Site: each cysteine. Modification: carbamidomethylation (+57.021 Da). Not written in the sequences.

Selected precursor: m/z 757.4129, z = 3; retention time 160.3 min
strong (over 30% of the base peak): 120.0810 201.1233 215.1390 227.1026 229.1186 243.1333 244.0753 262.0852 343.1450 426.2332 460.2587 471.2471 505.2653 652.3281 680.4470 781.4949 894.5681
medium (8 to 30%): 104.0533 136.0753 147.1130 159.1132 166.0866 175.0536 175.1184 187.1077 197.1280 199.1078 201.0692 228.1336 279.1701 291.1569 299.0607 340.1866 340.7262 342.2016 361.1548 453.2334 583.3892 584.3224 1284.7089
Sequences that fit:
1. [Carbamyl]-MSVQPTVSLGGFEITPPVVLR (prob. 40%)
Peaks accounted for:
104.0533  immonium M
120.0810  immonium F
159.1132  SV-28 internal
175.0536  b1
175.1184  y1
187.1077  SV internal
197.1280  PV internal
199.1078  PT internal
201.1233  TV internal
215.1390  IT internal
228.1336  VQ internal
243.1333  EI internal
244.0753  b2-18
262.0852  b2
340.7262  y6(2+)
343.1450  b3-18
361.1548  b3
426.2332  VQPT internal
583.3892  y5
680.4470  y6
781.4949  y7
894.5681  y8
1284.7089  y12

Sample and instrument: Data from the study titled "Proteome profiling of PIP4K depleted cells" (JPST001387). Organism of origin: Homo sapiens. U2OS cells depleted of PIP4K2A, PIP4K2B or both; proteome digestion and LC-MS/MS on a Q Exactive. Sample conditions: strain: U2OS; material: cells. Proteolysis: trypsin. Source instrument: Q Exactive.